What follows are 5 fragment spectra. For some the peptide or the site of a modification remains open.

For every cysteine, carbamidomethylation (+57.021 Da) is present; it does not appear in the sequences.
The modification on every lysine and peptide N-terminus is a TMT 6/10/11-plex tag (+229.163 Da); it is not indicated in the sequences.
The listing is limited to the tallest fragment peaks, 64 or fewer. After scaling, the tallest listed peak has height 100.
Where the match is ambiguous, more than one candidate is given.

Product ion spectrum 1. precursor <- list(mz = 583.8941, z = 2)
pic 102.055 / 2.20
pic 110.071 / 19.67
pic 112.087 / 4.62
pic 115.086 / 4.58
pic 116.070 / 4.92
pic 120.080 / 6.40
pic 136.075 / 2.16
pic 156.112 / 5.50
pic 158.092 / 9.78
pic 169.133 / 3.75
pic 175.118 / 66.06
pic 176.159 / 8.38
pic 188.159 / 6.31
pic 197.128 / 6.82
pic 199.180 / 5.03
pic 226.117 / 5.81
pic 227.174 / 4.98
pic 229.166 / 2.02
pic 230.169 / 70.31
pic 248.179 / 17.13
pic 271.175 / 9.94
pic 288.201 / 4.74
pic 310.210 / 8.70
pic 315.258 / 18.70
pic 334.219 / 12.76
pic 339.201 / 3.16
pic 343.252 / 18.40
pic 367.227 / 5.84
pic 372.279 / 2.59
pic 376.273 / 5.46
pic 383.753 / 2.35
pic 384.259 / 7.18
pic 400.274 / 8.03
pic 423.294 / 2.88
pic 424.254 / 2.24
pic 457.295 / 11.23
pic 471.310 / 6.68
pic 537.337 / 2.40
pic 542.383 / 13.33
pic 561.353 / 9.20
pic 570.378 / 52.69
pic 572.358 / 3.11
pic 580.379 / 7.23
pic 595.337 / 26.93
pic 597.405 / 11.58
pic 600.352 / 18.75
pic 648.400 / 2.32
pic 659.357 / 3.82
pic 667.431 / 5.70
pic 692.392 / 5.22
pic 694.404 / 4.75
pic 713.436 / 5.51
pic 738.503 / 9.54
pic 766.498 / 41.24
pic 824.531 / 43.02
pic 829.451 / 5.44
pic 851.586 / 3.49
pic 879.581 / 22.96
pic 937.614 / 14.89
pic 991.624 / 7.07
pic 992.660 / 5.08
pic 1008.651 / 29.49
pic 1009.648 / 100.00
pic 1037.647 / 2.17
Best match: IGGLPVLLR
Assignment confidence: firm, 98%
Formula: C52[13C]4H100N13[15N]O12
Monoisotopic mass: 1165.7750 Da
Interpreted peaks:
pic 102.055 / 2.20 <none>
pic 110.071 / 19.67 <none>
pic 112.087 / 4.62 <immonium R-NH3>
pic 115.086 / 4.58 <none>
pic 116.070 / 4.92 <none>
pic 120.080 / 6.40 <none>
pic 136.075 / 2.16 <none>
pic 156.112 / 5.50 <none>
pic 158.092 / 9.78 <y1-NH3>
pic 169.133 / 3.75 <int(PV-CO)>
pic 175.118 / 66.06 <y1>
pic 176.159 / 8.38 <none>
pic 188.159 / 6.31 <none>
pic 197.128 / 6.82 <int(PV)>
pic 199.180 / 5.03 <int(LL-CO)>
pic 226.117 / 5.81 <none>
pic 227.174 / 4.98 <int(LL)>
pic 229.166 / 2.02 <none>
pic 230.169 / 70.31 <whole tag>
pic 248.179 / 17.13 <none>
pic 271.175 / 9.94 <y2-NH3>
pic 288.201 / 4.74 <y2>
pic 310.210 / 8.70 <int(LPV)>
pic 315.258 / 18.70 <a1>
pic 334.219 / 12.76 <none>
pic 339.201 / 3.16 <none>
pic 343.252 / 18.40 <b1>
pic 367.227 / 5.84 <none>
pic 372.279 / 2.59 <a2>
pic 376.273 / 5.46 <none>
pic 383.753 / 2.35 <none>
pic 384.259 / 7.18 <y7++>
pic 400.274 / 8.03 <b2>
pic 423.294 / 2.88 <int(LPVL)>
pic 424.254 / 2.24 <none>
pic 457.295 / 11.23 <b3>
pic 471.310 / 6.68 <none>
pic 537.337 / 2.40 <none>
pic 542.383 / 13.33 <a4>
pic 561.353 / 9.20 <none>
pic 570.378 / 52.69 <b4>
pic 572.358 / 3.11 <none>
pic 580.379 / 7.23 <y5-NH3>
pic 595.337 / 26.93 <none>
pic 597.405 / 11.58 <y5>
pic 600.352 / 18.75 <none>
pic 648.400 / 2.32 <none>
pic 659.357 / 3.82 <none>
pic 667.431 / 5.70 <b5>
pic 692.392 / 5.22 <none>
pic 694.404 / 4.75 <none>
pic 713.436 / 5.51 <none>
pic 738.503 / 9.54 <a6>
pic 766.498 / 41.24 <b6>
pic 824.531 / 43.02 <y8>
pic 829.451 / 5.44 <none>
pic 851.586 / 3.49 <a7>
pic 879.581 / 22.96 <b7>
pic 937.614 / 14.89 <none>
pic 991.624 / 7.07 <none>
pic 992.660 / 5.08 <b8>
pic 1008.651 / 29.49 <none>
pic 1009.648 / 100.00 <none>
pic 1037.647 / 2.17 <none>

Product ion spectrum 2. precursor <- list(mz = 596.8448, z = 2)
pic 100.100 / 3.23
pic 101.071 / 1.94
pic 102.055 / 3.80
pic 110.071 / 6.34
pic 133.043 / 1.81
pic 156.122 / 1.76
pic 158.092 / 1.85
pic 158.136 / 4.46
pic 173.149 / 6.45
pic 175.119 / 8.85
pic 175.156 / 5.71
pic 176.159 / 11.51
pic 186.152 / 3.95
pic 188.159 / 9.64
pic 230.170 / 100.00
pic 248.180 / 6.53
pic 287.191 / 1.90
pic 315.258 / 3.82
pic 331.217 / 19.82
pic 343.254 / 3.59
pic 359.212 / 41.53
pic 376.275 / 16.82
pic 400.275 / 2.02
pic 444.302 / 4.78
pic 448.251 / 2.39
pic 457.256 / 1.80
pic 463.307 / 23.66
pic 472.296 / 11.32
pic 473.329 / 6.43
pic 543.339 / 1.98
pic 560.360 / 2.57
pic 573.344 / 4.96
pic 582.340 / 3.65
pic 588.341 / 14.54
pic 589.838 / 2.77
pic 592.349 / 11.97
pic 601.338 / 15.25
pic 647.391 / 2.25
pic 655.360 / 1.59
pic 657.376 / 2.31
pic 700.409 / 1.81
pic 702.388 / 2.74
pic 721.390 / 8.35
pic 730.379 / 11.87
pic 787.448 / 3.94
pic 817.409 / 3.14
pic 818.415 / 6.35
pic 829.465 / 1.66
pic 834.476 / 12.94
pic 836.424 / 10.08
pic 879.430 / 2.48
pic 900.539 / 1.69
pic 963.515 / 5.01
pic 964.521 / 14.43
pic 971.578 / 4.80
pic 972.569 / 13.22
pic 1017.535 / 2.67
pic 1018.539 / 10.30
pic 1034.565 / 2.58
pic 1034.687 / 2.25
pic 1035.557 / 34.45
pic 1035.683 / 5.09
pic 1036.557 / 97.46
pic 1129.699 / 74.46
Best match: no reliable match

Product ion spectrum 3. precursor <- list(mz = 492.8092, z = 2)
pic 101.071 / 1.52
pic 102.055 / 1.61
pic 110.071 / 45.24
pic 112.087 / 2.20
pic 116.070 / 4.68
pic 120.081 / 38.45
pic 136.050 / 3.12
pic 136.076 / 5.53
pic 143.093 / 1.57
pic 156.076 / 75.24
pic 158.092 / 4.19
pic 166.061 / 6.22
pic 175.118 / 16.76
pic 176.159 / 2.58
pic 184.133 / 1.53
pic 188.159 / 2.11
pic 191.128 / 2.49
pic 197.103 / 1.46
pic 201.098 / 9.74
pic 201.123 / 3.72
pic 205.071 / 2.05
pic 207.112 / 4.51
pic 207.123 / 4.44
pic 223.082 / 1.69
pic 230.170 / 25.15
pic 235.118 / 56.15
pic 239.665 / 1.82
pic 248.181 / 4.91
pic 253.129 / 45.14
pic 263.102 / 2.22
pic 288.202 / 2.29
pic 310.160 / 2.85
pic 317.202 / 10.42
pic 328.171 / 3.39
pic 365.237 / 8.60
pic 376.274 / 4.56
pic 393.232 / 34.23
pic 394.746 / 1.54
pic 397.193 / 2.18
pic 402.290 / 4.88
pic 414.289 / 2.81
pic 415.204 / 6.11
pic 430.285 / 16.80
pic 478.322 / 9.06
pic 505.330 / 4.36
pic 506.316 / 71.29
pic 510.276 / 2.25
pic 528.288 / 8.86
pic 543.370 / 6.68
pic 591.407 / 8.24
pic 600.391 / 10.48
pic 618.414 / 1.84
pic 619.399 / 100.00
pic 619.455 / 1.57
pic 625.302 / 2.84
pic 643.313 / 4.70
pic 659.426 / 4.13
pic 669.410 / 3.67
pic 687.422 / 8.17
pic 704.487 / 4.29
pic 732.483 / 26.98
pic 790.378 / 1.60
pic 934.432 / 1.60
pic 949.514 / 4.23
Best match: not identified

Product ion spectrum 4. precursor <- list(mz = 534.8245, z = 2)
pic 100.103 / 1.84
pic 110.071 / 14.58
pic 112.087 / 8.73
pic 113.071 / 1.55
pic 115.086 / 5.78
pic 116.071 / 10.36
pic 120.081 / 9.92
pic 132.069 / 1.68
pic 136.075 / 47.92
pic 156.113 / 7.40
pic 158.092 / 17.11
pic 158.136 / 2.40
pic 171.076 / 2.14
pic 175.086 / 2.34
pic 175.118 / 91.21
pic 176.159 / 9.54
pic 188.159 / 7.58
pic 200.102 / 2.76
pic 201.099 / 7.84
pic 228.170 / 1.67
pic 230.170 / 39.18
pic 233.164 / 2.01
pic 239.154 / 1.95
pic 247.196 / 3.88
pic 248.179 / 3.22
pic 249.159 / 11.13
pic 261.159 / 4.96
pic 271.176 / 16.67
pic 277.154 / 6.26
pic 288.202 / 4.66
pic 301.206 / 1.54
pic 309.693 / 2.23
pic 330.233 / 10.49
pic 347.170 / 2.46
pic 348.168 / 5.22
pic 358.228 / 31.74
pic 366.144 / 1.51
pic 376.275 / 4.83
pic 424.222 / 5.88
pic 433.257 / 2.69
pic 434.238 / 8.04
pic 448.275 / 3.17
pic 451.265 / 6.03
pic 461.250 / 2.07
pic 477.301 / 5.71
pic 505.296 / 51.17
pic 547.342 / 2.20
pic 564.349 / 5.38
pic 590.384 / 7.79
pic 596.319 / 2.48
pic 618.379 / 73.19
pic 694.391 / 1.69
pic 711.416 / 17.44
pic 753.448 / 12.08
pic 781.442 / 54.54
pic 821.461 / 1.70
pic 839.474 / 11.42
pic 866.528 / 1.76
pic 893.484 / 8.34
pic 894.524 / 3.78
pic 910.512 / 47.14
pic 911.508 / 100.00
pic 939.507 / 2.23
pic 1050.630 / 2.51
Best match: AGFIYLR
Assignment confidence: speculative, 25%
Interpreted peaks:
pic 100.103 / 1.84 <none>
pic 110.071 / 14.58 <none>
pic 112.087 / 8.73 <immonium R-NH3>
pic 113.071 / 1.55 <none>
pic 115.086 / 5.78 <none>
pic 116.071 / 10.36 <none>
pic 120.081 / 9.92 <immonium F>
pic 132.069 / 1.68 <none>
pic 136.075 / 47.92 <immonium Y>
pic 156.113 / 7.40 <none>
pic 158.092 / 17.11 <y1-NH3>
pic 158.136 / 2.40 <none>
pic 171.076 / 2.14 <none>
pic 175.086 / 2.34 <none>
pic 175.118 / 91.21 <y1>
pic 176.159 / 9.54 <none>
pic 188.159 / 7.58 <none>
pic 200.102 / 2.76 <none>
pic 201.099 / 7.84 <none>
pic 228.170 / 1.67 <none>
pic 230.170 / 39.18 <whole tag>
pic 233.164 / 2.01 <int(FI-CO)>
pic 239.154 / 1.95 <none>
pic 247.196 / 3.88 <none>
pic 248.179 / 3.22 <none>
pic 249.159 / 11.13 <int(IY-CO)>
pic 261.159 / 4.96 <int(FI)>
pic 271.176 / 16.67 <y2-NH3>
pic 277.154 / 6.26 <int(IY)>
pic 288.202 / 4.66 <y2>
pic 301.206 / 1.54 <b1>
pic 309.693 / 2.23 <none>
pic 330.233 / 10.49 <a2>
pic 347.170 / 2.46 <none>
pic 348.168 / 5.22 <none>
pic 358.228 / 31.74 <b2>
pic 366.144 / 1.51 <none>
pic 376.275 / 4.83 <none>
pic 424.222 / 5.88 <int(FIY)>
pic 433.257 / 2.69 <y3-H2O>
pic 434.238 / 8.04 <y3-NH3>
pic 448.275 / 3.17 <none>
pic 451.265 / 6.03 <y3>
pic 461.250 / 2.07 <none>
pic 477.301 / 5.71 <a3>
pic 505.296 / 51.17 <b3>
pic 547.342 / 2.20 <none>
pic 564.349 / 5.38 <y4>
pic 590.384 / 7.79 <a4>
pic 596.319 / 2.48 <none>
pic 618.379 / 73.19 <b4>
pic 694.391 / 1.69 <y5-NH3>
pic 711.416 / 17.44 <y5>
pic 753.448 / 12.08 <a5>
pic 781.442 / 54.54 <b5>
pic 821.461 / 1.70 <none>
pic 839.474 / 11.42 <none>
pic 866.528 / 1.76 <a6>
pic 893.484 / 8.34 <none>
pic 894.524 / 3.78 <b6>
pic 910.512 / 47.14 <none>
pic 911.508 / 100.00 <none>
pic 939.507 / 2.23 <none>
pic 1050.630 / 2.51 <none>

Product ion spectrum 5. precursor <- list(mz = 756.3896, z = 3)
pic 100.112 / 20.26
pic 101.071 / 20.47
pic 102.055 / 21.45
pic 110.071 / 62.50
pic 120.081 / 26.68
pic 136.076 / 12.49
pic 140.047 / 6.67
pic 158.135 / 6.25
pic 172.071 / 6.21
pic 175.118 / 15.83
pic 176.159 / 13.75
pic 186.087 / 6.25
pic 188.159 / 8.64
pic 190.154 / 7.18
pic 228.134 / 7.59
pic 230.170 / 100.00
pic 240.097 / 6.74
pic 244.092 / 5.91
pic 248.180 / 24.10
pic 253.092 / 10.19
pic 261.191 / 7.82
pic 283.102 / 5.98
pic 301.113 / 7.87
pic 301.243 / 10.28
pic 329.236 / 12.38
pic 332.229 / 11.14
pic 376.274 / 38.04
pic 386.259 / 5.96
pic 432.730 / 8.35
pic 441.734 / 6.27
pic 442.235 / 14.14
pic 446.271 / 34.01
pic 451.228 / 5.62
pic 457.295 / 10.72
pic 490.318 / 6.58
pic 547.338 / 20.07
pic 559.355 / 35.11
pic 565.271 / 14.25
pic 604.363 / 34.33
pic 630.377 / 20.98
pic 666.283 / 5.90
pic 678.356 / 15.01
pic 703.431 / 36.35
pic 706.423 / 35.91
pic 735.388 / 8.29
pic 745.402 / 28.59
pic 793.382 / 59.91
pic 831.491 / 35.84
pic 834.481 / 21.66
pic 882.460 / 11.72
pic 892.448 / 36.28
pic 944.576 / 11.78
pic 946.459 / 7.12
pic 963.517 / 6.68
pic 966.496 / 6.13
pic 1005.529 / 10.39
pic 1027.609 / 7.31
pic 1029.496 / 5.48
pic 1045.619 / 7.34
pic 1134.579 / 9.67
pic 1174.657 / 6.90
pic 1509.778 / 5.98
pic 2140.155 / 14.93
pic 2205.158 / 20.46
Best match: VGAFVQITEM(ox)HDM(ox)GNK
Assignment confidence: firm, 99%
Formula: C92[13C]8H161N23[15N]2O30S2
Monoisotopic mass: 2266.1492 Da
Interpreted peaks:
pic 100.112 / 20.26 <none>
pic 101.071 / 20.47 <immonium Q>
pic 102.055 / 21.45 <immonium E>
pic 110.071 / 62.50 <immonium H>
pic 120.081 / 26.68 <immonium F>
pic 136.076 / 12.49 <none>
pic 140.047 / 6.67 <none>
pic 158.135 / 6.25 <none>
pic 172.071 / 6.21 <none>
pic 175.118 / 15.83 <none>
pic 176.159 / 13.75 <none>
pic 186.087 / 6.25 <none>
pic 188.159 / 8.64 <none>
pic 190.154 / 7.18 <none>
pic 228.134 / 7.59 <none>
pic 230.170 / 100.00 <whole tag>
pic 240.097 / 6.74 <none>
pic 244.092 / 5.91 <none>
pic 248.180 / 24.10 <none>
pic 253.092 / 10.19 <none>
pic 261.191 / 7.82 <none>
pic 283.102 / 5.98 <none>
pic 301.113 / 7.87 <none>
pic 301.243 / 10.28 <a1>
pic 329.236 / 12.38 <b1>
pic 332.229 / 11.14 <none>
pic 376.274 / 38.04 <y1>
pic 386.259 / 5.96 <b2>
pic 432.730 / 8.35 <none>
pic 441.734 / 6.27 <none>
pic 442.235 / 14.14 <none>
pic 446.271 / 34.01 <none>
pic 451.228 / 5.62 <none>
pic 457.295 / 10.72 <b3>
pic 490.318 / 6.58 <y2>
pic 547.338 / 20.07 <y3>
pic 559.355 / 35.11 <none>
pic 565.271 / 14.25 <none>
pic 604.363 / 34.33 <b4>
pic 630.377 / 20.98 <y4-CH4SO>
pic 666.283 / 5.90 <none>
pic 678.356 / 15.01 <none>
pic 703.431 / 36.35 <b5>
pic 706.423 / 35.91 <none>
pic 735.388 / 8.29 <none>
pic 745.402 / 28.59 <y5-CH4SO>
pic 793.382 / 59.91 <none>
pic 831.491 / 35.84 <b6>
pic 834.481 / 21.66 <none>
pic 882.460 / 11.72 <y6-CH4SO>
pic 892.448 / 36.28 <none>
pic 944.576 / 11.78 <b7>
pic 946.459 / 7.12 <y6>
pic 963.517 / 6.68 <none>
pic 966.496 / 6.13 <none>
pic 1005.529 / 10.39 <none>
pic 1027.609 / 7.31 <b8-H2O>
pic 1029.496 / 5.48 <y7-CH4SO>
pic 1045.619 / 7.34 <b8>
pic 1134.579 / 9.67 <none>
pic 1174.657 / 6.90 <b9>
pic 1509.778 / 5.98 <b12-CH4SO>
pic 2140.155 / 14.93 <none>
pic 2205.158 / 20.46 <none>

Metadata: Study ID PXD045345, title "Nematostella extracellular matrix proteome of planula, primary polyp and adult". This sample is of Nematostella vectensis origin. Enzyme used for proteolysis: trypsin. Instrument: Q Exactive.